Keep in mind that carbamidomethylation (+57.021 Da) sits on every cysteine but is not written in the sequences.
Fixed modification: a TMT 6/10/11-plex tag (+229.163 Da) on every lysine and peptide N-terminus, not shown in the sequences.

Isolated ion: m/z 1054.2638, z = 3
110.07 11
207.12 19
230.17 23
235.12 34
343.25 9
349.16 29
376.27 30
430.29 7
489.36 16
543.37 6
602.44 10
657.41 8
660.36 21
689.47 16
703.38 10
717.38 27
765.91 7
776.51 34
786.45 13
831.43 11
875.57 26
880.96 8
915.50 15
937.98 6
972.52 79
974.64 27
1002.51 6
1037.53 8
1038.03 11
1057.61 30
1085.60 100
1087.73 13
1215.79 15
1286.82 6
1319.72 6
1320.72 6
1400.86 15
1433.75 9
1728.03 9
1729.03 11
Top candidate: LSLNEEGIPHNPMVNAGAIVVSSLIK (confidence 99%)
Formula: C135[13C]8H240N34[15N]2O41S | Theoretical neutral mass: 3159.7732 Da | Error: -1.1 ppm | Explained intensity: 98% | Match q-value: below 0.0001 | Protein match: Glutaminase liver isoform, mitochondrial (Gls2, Q571F8) | Location: 254-279
Assigned peaks: 110.07 -> immonium H, 207.12 -> int PH-CO, 230.17 -> whole tag, 235.12 -> int PH, 343.25 -> b1, 349.16 -> int PHN, 376.27 -> y1, 430.29 -> b2, 489.36 -> y2, 543.37 -> b3, 602.44 -> y3, 657.41 -> b4, 660.36 -> b10²⁺, 689.47 -> y4, 717.38 -> b11²⁺, 765.91 -> b12²⁺, 776.51 -> y5, 786.45 -> b5, 831.43 -> b13²⁺, 875.57 -> y6, 880.96 -> b14²⁺, 915.50 -> b6, 937.98 -> b15²⁺, 972.52 -> b7, 974.64 -> y7, 1037.53 -> b18²⁺, 1038.03 -> b18²⁺ iso1, 1057.61 -> a8, 1085.60 -> b8, 1087.73 -> y8, 1215.79 -> y10, 1286.82 -> y11, 1319.72 -> b10, 1320.72 -> b10 iso1, 1400.86 -> y12, 1433.75 -> b11, 1728.03 -> y15, 1729.03 -> y15 iso1

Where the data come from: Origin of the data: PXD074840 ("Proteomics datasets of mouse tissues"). Derived from Mus musculus. Sample conditions: strain: C57BL/6N; sex: male and female mixed in TMT set. The proteins were cleaved with trypsin. Fragmentation: HCD; instrument: Orbitrap Exploris 240.